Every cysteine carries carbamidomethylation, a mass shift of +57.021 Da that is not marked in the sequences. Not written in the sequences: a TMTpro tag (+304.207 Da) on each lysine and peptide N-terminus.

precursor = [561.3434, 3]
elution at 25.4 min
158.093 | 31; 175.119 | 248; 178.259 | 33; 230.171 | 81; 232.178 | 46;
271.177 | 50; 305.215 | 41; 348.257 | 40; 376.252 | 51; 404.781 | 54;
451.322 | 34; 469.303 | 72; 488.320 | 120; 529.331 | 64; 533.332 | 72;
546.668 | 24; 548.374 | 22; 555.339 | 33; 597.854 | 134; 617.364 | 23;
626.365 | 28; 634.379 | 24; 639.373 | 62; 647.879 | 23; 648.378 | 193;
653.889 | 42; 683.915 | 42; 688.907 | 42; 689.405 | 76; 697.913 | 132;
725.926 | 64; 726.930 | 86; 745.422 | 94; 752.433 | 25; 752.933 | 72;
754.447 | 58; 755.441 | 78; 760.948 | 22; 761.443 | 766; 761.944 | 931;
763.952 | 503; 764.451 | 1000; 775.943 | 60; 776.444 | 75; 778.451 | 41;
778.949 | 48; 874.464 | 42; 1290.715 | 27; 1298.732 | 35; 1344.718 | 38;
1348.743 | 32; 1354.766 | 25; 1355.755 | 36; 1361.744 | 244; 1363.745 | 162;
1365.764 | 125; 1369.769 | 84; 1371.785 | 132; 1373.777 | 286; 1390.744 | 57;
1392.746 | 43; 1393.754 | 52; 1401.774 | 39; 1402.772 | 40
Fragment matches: y1 +R = 175.119, y4 +TVL = 488.320, y5 +E = 617.364, y6 +Q = 745.422, y7 +E = 874.464, y8++ +K = 653.889, b1 +A = 376.252, b2++ +K = 404.781, b3++ +E = 469.303, b4++ +Q = 533.332, b5++ +E = 597.854, b6++ +T = 648.378, b7++ +V = 697.913, b8++ +L = 754.447, y1-NH3 = 158.093, y2-NH3 = 271.177, b6-H2O++ = 639.373, b7-H2O++ = 688.907, b7-NH3++ = 689.405, a1 = 348.257, precursor-H2O+++ = 555.339, whole tag = 305.215
Shortlist: {"AKEQETVLR": "very high"}
Molecular formula: C61[13C]14H130N16[15N]4O22
Mass error: +3.8 ppm
Bond coverage: 8 of 8
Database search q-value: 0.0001
From protein: Titin (Ttn, A2ASS6)
Location: 667-675
Species: Mus musculus
Observed mass: 1681.008 Da
Order taken from the database: none

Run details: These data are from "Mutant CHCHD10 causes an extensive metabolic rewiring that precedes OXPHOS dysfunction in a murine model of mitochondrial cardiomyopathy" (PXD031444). Source species: Mus musculus. Experimental condition: material: heart. The enzyme used for digestion was trypsin. Setup: Orbitrap Fusion Lumos, HCD.